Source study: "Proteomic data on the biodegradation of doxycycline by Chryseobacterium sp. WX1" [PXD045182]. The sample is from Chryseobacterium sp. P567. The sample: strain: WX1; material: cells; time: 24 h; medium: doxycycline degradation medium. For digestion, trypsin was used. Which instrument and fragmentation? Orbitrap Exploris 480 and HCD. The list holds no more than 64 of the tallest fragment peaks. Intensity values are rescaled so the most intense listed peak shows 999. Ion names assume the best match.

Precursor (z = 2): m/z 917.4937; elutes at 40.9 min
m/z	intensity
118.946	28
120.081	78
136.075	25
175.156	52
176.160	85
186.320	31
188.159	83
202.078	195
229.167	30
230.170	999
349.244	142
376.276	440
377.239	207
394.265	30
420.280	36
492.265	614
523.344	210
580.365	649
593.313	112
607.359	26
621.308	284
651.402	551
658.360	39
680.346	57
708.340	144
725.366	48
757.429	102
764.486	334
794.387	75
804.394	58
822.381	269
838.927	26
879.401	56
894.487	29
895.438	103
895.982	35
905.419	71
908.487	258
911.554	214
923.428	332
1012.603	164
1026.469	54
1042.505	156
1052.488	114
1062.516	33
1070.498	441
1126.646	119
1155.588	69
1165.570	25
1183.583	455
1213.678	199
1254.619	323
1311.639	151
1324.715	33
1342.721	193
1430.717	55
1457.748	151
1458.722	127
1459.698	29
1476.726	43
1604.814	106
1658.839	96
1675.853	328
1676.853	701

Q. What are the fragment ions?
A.
imm. F	120.081
whole tag	230.170
a(1)	349.244
y(1)	376.276
b(1)	377.239
b(2)	492.265
y(2)	523.344
y(3)	580.365
a(3)	593.313
b(3)	621.308
y(4)	651.402
a(4)	680.346
b(4)	708.340
y(5)	764.486
a(5)	794.387
b(5)	822.381
a(6)	895.438
b(6)-H2O	905.419
prec-H2O++	908.487
y(6)	911.554
b(6)	923.428
y(7)	1012.603
a(7)	1042.505
b(7)-H2O	1052.488
b(7)	1070.498
y(8)	1126.646
a(8)	1155.588
b(8)-H2O	1165.570
b(8)	1183.583
y(9)	1213.678
b(9)	1254.619
b(10)	1311.639
y(10)-H2O	1324.715
y(10)	1342.721
a(11)	1430.717
y(11)	1457.748
b(11)	1458.722

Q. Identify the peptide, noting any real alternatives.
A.
  (+229.16)-FDESNTFLAGFK(+229.16), near certain, 99%

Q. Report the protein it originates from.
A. Protein translocase subunit SecY (secY, A0A1Z3W7D4, Chryseobacterium indologenes), residues 311 to 322.